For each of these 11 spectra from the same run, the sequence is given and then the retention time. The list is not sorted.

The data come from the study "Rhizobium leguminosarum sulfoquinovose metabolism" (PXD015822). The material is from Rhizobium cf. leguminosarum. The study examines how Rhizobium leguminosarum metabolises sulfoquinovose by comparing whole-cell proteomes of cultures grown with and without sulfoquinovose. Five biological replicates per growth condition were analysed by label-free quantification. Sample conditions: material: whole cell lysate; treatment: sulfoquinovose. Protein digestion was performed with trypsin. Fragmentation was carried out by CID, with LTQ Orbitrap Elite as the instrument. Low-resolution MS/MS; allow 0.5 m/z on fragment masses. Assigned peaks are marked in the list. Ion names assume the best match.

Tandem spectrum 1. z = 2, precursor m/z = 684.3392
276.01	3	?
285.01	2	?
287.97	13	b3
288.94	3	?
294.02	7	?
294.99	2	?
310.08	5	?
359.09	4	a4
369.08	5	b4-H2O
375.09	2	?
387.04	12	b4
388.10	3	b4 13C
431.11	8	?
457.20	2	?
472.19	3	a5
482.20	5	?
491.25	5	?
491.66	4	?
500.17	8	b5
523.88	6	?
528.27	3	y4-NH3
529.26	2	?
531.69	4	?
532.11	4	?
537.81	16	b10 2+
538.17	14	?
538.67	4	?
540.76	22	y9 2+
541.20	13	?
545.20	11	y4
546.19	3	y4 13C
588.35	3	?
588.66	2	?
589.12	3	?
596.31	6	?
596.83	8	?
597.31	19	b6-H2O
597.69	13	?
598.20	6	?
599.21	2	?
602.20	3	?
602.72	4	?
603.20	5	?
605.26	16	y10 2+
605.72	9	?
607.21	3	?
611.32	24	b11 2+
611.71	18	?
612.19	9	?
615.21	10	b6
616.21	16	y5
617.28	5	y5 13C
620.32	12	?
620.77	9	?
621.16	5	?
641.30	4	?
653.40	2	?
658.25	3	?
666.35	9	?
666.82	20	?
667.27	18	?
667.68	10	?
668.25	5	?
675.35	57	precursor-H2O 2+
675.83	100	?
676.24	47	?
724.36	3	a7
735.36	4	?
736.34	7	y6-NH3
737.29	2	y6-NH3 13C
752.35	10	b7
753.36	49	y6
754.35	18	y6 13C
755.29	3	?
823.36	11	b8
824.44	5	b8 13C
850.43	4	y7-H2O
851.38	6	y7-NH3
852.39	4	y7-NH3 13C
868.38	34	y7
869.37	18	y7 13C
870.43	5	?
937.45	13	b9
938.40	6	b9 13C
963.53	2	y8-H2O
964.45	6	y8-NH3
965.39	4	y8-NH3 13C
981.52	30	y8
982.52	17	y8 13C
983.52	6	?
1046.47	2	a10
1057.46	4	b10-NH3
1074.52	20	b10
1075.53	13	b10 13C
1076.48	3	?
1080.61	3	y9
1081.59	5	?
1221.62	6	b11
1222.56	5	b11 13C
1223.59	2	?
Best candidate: SAEVLDHANHFK (confidence 99%)
tR = 23.7 min

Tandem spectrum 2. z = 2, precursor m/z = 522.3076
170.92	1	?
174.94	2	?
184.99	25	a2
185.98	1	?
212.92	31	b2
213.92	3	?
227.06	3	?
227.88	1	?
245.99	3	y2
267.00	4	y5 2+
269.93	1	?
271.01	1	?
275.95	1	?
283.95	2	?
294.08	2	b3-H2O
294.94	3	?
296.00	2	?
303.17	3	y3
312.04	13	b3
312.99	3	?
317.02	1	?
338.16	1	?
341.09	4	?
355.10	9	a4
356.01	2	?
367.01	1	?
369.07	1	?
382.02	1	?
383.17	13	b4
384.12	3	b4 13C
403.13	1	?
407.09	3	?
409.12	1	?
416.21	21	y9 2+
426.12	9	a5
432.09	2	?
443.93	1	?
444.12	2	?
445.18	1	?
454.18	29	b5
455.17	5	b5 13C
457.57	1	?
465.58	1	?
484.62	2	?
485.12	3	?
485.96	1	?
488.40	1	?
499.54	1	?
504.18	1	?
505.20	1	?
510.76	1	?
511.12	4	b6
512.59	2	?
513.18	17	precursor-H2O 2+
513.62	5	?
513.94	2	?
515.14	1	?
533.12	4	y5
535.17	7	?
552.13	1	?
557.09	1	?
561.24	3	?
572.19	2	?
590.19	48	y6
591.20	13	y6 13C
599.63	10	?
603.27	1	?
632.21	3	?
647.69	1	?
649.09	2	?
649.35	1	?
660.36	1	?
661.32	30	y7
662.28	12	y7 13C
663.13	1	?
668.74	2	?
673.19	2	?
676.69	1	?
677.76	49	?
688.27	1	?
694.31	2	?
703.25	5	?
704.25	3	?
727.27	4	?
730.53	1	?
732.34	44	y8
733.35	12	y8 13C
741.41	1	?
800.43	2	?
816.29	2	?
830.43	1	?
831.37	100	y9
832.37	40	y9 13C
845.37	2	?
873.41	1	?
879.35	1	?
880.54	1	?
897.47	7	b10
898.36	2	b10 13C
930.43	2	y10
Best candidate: LVVAAGTEGVK (confidence 99%)
tR = 30.6 min

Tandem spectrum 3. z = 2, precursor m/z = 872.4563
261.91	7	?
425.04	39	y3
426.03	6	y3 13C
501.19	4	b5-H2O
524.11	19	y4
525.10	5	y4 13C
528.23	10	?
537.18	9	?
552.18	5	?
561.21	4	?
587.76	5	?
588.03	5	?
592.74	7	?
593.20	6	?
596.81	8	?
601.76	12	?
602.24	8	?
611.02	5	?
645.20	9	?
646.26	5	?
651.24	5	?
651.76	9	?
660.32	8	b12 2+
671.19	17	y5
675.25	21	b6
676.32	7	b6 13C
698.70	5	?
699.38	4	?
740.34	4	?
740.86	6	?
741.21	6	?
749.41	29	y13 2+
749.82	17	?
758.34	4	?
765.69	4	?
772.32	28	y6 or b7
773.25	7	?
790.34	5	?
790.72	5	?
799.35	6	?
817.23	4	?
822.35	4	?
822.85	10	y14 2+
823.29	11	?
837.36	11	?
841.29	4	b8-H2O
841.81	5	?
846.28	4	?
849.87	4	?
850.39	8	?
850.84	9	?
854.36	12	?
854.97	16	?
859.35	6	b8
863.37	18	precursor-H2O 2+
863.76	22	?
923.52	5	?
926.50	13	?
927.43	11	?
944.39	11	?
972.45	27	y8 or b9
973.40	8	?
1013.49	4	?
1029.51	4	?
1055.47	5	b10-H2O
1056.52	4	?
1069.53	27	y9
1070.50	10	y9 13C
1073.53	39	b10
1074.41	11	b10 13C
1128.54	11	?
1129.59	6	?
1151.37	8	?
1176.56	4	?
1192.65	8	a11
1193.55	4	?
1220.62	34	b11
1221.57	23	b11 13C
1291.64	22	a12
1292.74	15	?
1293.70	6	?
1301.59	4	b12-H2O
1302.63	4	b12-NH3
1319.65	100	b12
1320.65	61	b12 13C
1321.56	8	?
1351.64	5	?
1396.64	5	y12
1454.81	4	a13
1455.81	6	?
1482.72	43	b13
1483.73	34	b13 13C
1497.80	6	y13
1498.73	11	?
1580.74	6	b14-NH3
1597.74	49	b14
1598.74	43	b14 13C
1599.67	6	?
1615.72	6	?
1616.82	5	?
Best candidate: VFTGNRPSITFVYDK (confidence 99%)
tR = 54.4 min

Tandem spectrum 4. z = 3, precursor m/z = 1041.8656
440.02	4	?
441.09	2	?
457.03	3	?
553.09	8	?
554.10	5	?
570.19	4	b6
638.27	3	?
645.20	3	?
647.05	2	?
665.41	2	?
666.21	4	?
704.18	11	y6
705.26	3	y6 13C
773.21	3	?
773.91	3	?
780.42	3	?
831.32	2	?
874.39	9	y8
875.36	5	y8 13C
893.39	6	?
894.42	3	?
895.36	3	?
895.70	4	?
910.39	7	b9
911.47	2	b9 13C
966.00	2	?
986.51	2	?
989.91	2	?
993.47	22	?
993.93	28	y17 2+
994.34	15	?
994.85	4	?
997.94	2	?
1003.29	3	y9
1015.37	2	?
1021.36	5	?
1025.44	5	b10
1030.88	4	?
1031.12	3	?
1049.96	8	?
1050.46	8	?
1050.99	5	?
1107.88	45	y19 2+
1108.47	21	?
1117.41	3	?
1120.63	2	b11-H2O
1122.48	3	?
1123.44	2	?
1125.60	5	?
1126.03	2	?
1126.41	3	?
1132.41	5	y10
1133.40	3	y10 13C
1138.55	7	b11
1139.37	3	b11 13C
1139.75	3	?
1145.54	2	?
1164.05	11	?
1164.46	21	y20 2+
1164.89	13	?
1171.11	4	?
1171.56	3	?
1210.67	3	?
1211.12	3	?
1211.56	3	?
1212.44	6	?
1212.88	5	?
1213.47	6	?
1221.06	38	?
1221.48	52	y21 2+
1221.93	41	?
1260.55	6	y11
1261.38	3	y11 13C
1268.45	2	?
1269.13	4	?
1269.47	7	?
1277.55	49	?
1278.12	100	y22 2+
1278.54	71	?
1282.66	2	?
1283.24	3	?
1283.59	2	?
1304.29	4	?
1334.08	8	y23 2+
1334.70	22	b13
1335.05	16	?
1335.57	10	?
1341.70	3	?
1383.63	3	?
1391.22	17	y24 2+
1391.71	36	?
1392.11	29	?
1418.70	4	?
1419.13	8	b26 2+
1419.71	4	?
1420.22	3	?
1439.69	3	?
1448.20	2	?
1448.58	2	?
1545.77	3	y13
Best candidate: TGALNILNLDLPVEDWVKEEGIGEDDIR (confidence 99%)
tR = 113.1 min

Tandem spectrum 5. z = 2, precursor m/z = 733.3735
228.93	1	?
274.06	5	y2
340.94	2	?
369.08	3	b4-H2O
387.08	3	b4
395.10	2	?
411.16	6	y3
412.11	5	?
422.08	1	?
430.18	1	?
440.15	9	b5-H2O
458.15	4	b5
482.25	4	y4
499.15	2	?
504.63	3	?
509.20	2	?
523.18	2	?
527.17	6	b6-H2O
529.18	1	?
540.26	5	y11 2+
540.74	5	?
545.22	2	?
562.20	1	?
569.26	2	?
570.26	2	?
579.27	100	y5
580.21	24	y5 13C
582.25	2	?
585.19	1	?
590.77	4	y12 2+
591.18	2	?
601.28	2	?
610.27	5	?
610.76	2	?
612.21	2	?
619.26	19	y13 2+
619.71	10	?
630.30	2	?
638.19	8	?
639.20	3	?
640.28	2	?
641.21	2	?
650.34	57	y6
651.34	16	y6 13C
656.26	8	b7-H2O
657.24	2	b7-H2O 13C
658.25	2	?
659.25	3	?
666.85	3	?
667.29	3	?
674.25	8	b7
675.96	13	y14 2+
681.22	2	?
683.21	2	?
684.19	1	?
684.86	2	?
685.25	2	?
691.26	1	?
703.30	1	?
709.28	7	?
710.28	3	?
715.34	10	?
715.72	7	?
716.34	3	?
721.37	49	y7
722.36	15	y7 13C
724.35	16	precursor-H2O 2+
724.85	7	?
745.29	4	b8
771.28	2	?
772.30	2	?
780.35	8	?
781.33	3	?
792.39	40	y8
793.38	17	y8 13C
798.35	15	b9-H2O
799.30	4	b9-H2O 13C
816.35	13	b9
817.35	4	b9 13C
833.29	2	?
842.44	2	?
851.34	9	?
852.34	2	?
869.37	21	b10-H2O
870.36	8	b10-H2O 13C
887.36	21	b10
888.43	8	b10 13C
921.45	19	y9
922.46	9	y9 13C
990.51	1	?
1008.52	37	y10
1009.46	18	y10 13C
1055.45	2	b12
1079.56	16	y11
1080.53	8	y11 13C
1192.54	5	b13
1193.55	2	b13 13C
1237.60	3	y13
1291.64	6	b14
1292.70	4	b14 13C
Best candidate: DLGTASEAAAPAHVR (confidence 99%)
tR = 28.6 min

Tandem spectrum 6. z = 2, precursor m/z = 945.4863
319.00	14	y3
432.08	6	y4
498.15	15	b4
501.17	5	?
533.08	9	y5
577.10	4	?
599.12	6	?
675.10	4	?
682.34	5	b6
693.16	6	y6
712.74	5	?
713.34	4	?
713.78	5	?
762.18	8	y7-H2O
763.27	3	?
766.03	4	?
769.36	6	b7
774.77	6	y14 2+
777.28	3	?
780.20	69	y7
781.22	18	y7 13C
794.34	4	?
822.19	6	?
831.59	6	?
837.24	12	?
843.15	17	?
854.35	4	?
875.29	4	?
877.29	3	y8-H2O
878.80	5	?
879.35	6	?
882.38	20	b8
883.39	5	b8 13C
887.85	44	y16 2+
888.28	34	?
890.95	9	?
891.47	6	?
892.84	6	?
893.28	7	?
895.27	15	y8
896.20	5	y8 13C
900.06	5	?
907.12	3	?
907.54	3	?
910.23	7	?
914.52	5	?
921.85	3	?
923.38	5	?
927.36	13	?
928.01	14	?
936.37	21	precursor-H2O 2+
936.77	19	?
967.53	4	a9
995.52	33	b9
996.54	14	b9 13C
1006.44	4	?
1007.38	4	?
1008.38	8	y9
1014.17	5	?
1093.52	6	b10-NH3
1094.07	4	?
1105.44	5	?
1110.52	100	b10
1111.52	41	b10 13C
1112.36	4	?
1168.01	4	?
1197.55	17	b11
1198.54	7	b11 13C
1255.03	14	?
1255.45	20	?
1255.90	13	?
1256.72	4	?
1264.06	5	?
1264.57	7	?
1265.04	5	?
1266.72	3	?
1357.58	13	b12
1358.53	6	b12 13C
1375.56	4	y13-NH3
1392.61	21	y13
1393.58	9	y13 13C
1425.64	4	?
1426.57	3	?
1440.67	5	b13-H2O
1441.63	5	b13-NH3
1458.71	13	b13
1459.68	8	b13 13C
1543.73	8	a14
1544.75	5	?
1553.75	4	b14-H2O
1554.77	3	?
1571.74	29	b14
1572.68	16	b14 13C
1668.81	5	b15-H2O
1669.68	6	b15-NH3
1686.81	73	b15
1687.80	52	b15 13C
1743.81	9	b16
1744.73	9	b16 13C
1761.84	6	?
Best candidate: DIIRPSSLLDSC[+57.0215]TIDGK (confidence 99%)
tR = 70.2 min

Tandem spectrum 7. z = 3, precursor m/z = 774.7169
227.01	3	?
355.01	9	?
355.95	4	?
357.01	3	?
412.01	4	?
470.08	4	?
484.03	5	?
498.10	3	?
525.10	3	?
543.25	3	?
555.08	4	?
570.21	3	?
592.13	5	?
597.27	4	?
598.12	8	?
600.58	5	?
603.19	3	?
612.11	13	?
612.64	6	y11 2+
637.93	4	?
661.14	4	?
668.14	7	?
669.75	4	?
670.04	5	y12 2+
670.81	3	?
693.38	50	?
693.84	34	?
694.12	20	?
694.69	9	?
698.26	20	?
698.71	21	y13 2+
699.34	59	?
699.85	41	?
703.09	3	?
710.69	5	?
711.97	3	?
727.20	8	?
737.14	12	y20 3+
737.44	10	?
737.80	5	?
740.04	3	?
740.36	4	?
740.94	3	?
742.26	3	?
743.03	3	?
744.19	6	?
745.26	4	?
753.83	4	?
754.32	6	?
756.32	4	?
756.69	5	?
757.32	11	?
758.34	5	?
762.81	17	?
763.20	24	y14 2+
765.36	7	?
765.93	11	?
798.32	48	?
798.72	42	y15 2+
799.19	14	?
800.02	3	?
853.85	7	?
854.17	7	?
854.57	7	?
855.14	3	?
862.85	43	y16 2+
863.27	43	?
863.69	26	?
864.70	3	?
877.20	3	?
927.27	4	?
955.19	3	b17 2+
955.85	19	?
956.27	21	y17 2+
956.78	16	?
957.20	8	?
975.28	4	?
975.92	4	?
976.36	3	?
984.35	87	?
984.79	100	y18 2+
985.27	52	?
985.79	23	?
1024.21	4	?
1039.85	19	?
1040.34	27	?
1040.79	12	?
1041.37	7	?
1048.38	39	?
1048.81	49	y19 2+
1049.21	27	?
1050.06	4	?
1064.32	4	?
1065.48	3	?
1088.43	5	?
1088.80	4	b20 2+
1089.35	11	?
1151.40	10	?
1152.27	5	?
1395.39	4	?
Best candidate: LLQGWEAEGDIQTHSDQPAVK (confidence 99%)
tR = 52.7 min

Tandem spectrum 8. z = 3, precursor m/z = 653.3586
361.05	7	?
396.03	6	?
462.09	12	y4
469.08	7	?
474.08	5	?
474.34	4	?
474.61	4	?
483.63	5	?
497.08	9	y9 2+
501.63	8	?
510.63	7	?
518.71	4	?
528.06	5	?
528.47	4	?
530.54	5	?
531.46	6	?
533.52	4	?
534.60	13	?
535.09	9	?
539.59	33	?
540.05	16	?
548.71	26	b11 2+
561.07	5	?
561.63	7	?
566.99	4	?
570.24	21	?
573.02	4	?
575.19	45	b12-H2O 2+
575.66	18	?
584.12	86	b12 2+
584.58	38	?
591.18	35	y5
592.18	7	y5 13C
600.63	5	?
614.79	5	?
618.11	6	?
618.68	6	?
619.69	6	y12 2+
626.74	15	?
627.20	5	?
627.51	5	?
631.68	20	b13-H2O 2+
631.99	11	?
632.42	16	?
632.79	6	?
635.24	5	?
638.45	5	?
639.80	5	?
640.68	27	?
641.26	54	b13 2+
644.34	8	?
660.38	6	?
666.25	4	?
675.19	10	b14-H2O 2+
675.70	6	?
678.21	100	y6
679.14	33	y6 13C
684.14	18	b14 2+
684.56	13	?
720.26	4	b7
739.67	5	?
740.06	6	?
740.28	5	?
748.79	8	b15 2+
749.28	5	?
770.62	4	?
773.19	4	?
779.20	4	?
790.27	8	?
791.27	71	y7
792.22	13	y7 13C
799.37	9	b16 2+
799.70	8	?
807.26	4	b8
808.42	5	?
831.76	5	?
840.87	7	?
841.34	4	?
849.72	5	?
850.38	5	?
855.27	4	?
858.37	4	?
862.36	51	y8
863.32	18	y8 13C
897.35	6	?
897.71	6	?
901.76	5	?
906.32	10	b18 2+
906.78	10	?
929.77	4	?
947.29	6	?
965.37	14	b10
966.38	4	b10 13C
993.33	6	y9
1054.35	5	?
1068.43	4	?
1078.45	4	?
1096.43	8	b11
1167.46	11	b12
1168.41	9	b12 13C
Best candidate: VGILHSLSGTMAISETTLK (confidence 99%)
tR = 74.1 min

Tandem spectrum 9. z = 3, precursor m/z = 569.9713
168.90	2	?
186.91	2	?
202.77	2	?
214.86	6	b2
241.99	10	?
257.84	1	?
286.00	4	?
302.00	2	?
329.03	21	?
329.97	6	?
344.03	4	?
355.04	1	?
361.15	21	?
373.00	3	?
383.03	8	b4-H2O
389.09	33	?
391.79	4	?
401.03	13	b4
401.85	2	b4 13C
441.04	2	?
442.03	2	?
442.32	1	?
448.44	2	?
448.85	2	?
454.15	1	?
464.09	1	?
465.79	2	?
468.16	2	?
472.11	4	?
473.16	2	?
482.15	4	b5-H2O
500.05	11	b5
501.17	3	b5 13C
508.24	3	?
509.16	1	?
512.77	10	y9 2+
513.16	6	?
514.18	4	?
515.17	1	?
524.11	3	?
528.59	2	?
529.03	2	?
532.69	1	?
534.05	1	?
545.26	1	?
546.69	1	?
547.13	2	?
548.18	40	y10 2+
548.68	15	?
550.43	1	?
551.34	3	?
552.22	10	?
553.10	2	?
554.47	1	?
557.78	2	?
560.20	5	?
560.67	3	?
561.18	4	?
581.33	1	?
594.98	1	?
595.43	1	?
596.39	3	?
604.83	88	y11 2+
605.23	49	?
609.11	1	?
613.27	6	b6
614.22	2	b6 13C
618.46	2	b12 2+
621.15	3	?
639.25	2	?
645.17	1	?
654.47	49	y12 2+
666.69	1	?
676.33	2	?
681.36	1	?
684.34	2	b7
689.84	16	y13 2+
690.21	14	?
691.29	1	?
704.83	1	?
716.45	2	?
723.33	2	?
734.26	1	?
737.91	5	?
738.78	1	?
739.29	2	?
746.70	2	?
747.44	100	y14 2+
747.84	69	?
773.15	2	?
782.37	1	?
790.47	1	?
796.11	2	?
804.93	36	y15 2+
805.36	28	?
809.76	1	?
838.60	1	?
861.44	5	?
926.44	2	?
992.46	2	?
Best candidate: VDDAVLAELTAHQAVR (confidence 99%)
tR = 65.1 min

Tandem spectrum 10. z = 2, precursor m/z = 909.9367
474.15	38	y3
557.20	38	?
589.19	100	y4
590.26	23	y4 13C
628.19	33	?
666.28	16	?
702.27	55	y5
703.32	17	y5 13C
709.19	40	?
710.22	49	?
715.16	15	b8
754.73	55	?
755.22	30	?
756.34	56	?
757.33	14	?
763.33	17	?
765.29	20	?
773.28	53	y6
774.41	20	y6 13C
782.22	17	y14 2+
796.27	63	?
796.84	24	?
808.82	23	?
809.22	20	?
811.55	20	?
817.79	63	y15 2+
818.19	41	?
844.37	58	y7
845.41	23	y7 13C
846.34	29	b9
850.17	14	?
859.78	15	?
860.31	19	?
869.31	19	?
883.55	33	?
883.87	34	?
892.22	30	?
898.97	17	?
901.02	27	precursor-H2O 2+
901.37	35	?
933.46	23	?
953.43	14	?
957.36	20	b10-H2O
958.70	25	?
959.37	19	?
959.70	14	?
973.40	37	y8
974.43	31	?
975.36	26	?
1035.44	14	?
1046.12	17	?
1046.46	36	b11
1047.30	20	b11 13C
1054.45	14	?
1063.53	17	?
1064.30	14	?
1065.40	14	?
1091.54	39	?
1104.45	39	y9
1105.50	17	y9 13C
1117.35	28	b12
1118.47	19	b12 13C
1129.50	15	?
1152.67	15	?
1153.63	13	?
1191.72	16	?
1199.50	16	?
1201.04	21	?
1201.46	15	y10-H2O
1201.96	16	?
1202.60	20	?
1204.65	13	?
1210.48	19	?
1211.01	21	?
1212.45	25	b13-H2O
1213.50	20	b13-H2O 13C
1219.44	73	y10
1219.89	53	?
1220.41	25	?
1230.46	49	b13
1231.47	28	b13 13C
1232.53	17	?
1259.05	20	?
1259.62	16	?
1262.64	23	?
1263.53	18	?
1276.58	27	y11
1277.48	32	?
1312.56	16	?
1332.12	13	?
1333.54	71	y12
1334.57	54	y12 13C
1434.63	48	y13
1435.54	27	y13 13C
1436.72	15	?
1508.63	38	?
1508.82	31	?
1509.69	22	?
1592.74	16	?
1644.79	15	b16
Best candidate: ALAETGGDMEAAIDWLR (confidence 99%)
tR = 98.7 min

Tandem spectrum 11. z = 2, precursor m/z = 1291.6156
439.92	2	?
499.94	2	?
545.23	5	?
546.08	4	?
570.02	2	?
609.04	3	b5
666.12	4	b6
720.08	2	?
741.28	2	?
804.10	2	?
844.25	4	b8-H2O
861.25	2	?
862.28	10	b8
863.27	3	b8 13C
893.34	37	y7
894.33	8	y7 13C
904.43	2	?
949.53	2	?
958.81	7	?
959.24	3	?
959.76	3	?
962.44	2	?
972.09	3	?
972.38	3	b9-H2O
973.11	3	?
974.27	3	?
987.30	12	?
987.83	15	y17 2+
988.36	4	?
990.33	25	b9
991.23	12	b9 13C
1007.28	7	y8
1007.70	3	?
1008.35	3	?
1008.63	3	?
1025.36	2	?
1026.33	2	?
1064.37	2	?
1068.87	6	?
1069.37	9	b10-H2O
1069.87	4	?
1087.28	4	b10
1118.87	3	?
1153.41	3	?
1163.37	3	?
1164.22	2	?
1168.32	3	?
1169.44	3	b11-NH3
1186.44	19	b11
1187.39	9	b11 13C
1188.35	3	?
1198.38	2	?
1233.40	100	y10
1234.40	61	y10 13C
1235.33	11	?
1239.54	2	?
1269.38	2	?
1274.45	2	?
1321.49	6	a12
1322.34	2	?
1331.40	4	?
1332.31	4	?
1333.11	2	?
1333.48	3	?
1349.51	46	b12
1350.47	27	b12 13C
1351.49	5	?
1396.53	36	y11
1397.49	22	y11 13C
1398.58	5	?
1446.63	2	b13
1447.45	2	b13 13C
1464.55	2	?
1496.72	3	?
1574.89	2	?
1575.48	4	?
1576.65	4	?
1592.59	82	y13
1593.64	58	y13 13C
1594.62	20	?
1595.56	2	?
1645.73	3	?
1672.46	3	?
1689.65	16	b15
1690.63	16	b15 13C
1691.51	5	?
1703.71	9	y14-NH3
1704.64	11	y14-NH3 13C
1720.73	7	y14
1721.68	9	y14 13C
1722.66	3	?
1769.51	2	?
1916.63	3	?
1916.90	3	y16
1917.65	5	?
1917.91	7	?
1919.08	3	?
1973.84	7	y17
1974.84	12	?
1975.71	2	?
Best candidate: ADC[+57.0215]VYGPVQPVYPENPPEYFIK (confidence 99%)
tR = 87.8 min